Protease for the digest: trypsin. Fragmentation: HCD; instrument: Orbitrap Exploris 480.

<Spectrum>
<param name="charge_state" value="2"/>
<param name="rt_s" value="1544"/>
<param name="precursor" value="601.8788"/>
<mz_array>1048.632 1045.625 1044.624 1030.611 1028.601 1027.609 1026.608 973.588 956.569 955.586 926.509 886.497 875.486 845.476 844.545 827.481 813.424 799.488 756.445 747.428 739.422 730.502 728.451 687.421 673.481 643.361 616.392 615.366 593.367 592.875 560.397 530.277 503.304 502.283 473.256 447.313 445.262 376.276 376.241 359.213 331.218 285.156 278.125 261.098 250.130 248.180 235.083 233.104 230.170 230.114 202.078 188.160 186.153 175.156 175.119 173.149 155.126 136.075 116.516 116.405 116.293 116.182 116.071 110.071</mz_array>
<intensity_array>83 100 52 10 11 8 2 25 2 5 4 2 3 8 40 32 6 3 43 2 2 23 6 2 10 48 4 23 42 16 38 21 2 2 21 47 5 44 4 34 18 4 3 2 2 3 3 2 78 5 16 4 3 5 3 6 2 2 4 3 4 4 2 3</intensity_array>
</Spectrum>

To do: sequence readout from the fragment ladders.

The precursor at m/z 601.8788, charge 2+, has a neutral mass of 1201.743 Da.

y series, C-terminal end first, starting from the mass of water plus a proton (19.018):
y1 376.276: +357.258 = K(+229.16)
y2 447.313: +71.037 = A
y3 560.397: +113.084 = L/I
y4 673.481: +113.084 = L/I
y5 730.502: +57.021 = G
y6 844.545: +114.043 = N
Remaining mass between the last y ion and MH+: 358.21 = E with the terminal +229.16

Reading the b ions from the N-terminus, with a proton (1.007) as the start:
b1 359.213: +358.206 = E with the terminal +229.16
b2 473.256: +114.043 = N
b3 530.277: +57.021 = G
b4 643.361: +113.084 = L/I
b5 756.445: +113.084 = L/I
b6 827.481: +71.036 = A
Gap from the last b ion to MH+ - H2O: 357.26 = K(+229.16)

The match is [+229.1629]-ENGLLAK[+229.1629] (calculated mass 1201.744 Da). The steps do not tell L from I, so the letters chosen there are not shown by the ladders.

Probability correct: 99%
Fragment matches:
m/z 230.170: intact tag
m/z 285.156: NGL internal
m/z 331.218: a1
m/z 359.213: b1
m/z 376.276: y1
m/z 445.262: a2
m/z 447.313: y2
m/z 473.256: b2
m/z 502.283: a3
m/z 530.277: b3
m/z 560.397: y3
m/z 592.875: precursor-H2O^2
m/z 593.367: precursor-NH3^2
m/z 615.366: a4
m/z 643.361: b4
m/z 673.481: y4
m/z 728.451: a5
m/z 730.502: y5
m/z 739.422: b5-NH3
m/z 756.445: b5
m/z 799.488: a6
m/z 827.481: b6
m/z 844.545: y6